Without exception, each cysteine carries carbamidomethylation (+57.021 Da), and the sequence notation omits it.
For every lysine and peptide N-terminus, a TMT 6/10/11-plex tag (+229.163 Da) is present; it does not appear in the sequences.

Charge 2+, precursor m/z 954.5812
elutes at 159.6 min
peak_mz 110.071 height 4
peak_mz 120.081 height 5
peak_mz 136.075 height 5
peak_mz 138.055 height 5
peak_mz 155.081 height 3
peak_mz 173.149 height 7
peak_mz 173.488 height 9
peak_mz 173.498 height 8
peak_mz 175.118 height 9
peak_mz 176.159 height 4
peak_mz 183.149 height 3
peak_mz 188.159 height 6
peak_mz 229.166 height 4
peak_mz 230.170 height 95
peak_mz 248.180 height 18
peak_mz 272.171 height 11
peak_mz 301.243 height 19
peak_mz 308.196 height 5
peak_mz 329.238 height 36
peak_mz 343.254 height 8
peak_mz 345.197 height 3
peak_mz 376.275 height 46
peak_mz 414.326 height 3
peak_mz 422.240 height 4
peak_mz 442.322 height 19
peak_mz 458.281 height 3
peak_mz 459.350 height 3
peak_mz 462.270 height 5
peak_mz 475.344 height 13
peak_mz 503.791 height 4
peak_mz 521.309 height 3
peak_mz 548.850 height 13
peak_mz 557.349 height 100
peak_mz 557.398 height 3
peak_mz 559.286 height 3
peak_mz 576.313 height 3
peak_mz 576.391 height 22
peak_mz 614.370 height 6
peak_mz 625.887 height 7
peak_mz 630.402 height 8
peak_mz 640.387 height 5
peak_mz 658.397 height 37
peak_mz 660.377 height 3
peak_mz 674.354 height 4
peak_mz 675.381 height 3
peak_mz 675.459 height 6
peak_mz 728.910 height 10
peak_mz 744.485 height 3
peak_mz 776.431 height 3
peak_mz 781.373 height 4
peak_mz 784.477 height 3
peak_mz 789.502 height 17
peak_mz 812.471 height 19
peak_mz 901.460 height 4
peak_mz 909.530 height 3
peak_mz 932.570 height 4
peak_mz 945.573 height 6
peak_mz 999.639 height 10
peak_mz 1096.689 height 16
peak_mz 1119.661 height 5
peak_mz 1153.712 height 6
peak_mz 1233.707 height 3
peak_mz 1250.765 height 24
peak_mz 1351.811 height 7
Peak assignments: 376.275 -> y1, 475.344 -> y2, 576.391 -> y3, 675.459 -> y4, 789.502 -> y5, 999.639 -> y7, 1096.689 -> y8, 548.850 -> y8^2, 1153.712 -> y9, 1250.765 -> y10, 625.887 -> y10^2, 1351.811 -> y11, 329.238 -> b1, 442.322 -> b2, 557.349 -> b3, 658.397 -> b4, 812.471 -> b6, 909.530 -> b7, 1119.661 -> b9, 1233.707 -> b10, 640.387 -> b4-H2O, 301.243 -> a1, 414.326 -> a2, 630.402 -> a4, 784.477 -> a6, 945.573 -> precursor-H2O^2, 155.081 -> int PG, 308.196 -> int PPI, 422.240 -> int PPIN, 462.270 -> int PGPPI, 521.309 -> int PPINV, 576.313 -> int PGPPIN, 230.170 -> intact tag
First choice: VLDTPGPPINVTVK
Chance of being right: 99%
Mods: only the fixed ones | Monoisotopic mass: 1907.1497 Da | Error: -1.0 ppm | Matched intensity: 77% | Bond coverage: 12 of 13 | Precursor neutral mass: 1907.148 Da | Order not shown by the fragments: P8-I9

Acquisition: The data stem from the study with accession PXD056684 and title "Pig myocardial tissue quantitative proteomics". The sample under study is from Sus scrofa domesticus. Enzyme used for proteolysis: trypsin. The mass spectrometer used was Orbitrap Fusion, with HCD as the fragmentation method.